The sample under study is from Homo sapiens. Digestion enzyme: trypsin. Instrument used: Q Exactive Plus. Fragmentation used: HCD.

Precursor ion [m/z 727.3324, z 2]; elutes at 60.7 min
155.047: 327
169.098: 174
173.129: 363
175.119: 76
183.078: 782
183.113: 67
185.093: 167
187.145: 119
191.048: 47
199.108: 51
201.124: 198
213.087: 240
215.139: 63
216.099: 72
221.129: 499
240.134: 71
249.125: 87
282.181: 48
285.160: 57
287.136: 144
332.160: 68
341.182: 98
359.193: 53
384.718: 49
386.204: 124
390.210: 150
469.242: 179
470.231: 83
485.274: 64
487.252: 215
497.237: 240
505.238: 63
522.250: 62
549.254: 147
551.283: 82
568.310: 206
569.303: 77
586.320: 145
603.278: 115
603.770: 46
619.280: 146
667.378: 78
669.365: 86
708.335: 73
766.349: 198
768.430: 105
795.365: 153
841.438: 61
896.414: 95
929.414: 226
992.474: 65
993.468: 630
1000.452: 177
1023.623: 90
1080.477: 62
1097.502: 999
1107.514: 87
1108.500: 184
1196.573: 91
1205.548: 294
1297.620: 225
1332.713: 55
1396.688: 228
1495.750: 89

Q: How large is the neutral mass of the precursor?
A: The m/z less the proton mass (1.00728), all multiplied by 2, is 1452.650 Da.

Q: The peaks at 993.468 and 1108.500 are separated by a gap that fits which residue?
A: For a gap of 115.032, the match is aspartate (D), with residue mass 115.027.

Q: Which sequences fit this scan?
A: TFPDPTSWYSSR(+10)
Est. probability: 99%

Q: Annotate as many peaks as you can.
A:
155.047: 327 [unassigned]
169.098: 174 [unassigned]
173.129: 363 [unassigned]
175.119: 76 [unassigned]
183.078: 782 [unassigned]
183.113: 67 [unassigned]
185.093: 167 [unassigned]
187.145: 119 [unassigned]
191.048: 47 [unassigned]
199.108: 51 [unassigned]
201.124: 198 [unassigned]
213.087: 240 [unassigned]
215.139: 63 [unassigned]
216.099: 72 [unassigned]
221.129: 499 [a2]
240.134: 71 [unassigned]
249.125: 87 [b2]
282.181: 48 [unassigned]
285.160: 57 [unassigned]
287.136: 144 [unassigned]
332.160: 68 [unassigned]
341.182: 98 [y3-H2O]
359.193: 53 [y3]
384.718: 49 [unassigned]
386.204: 124 [unassigned]
390.210: 150 [unassigned]
469.242: 179 [unassigned]
470.231: 83 [unassigned]
485.274: 64 [unassigned]
487.252: 215 [unassigned]
497.237: 240 [y8^2+]
505.238: 63 [unassigned]
522.250: 62 [y4]
549.254: 147 [unassigned]
551.283: 82 [unassigned]
568.310: 206 [unassigned]
569.303: 77 [unassigned]
586.320: 145 [unassigned]
603.278: 115 [y10^2+]
603.770: 46 [unassigned]
619.280: 146 [unassigned]
667.378: 78 [unassigned]
669.365: 86 [unassigned]
708.335: 73 [y5]
766.349: 198 [unassigned]
768.430: 105 [unassigned]
795.365: 153 [y6]
841.438: 61 [unassigned]
896.414: 95 [y7]
929.414: 226 [unassigned]
992.474: 65 [unassigned]
993.468: 630 [y8]
1000.452: 177 [unassigned]
1023.623: 90 [unassigned]
1080.477: 62 [unassigned]
1097.502: 999 [unassigned]
1107.514: 87 [unassigned]
1108.500: 184 [y9]
1196.573: 91 [unassigned]
1205.548: 294 [y10]
1297.620: 225 [unassigned]
1332.713: 55 [unassigned]
1396.688: 228 [unassigned]
1495.750: 89 [unassigned]

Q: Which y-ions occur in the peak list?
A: y3, y4, y5, y6, y7, y8, y9 and y10.

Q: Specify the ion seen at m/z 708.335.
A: Ion: y5. m/z: 708.335. Corresponds to the last 5 residues (WYSSR), charge 1+.

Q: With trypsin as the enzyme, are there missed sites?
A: It has none.